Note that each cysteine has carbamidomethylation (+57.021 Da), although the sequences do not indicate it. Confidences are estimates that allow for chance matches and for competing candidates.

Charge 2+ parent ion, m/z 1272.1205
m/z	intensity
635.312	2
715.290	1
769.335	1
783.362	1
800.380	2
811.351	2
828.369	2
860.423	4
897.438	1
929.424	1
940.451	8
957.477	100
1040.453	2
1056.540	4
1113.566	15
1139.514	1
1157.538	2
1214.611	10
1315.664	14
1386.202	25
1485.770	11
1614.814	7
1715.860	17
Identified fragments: y6 635.31, b7 715.29, a8 800.38, b8-NH3 811.35, b8 828.37, y8 860.42, b9 929.42, y9-NH3 940.45, y9 957.48, b10-H2O 1040.45, y10 1056.54, y11 1113.57, b11-H2O 1139.51, b11 1157.54, y12 1214.61, y13 1315.66, y15 1485.77, y16 1614.81, y17 1715.86
Proposed sequence: GNIDEEGITEVATTGVPPQTQSSGR
Est. probability: 0.99
Calculated mass: 2542.2147 Da
Error: +4.6 ppm
Intensity explained: 88%
Bonds covered: 12 of 24
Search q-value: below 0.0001
Neutral mass: 2542.226 Da
Order not fixed by the main ion series: G1-G7, P18-Q19, T20-R25

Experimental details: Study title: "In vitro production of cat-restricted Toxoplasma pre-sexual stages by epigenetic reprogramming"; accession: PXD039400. Organisms in this study: Homo sapiens and Toxoplasma gondii RH. The study tests whether the transcription factors AP2XII-1 and AP2XI-2 repress merozoite genes in Toxoplasma tachyzoites. Human fibroblasts were infected with an RH strain in which both factors carry auxin-inducible degrons. The cells were treated with indole-3-acetic acid for 24, 32 or 48 h or mock-treated, and whole-proteome changes were measured in three biological replicates per condition. The sample: strain: RH AP2XII-1 mAID / AP2XI-2 mAID; material: infected human foreskin fibroblast cells; genotype: AP2XII-1 and AP2XI-2 conditional double knockdown (auxin-inducible degron); treatment: indole-3-acetic acid (AP2 depletion); time: 48 h; medium: DMEM with 10% fetal bovine serum. Digestion protease: trypsin. Which instrument? Q Exactive HF.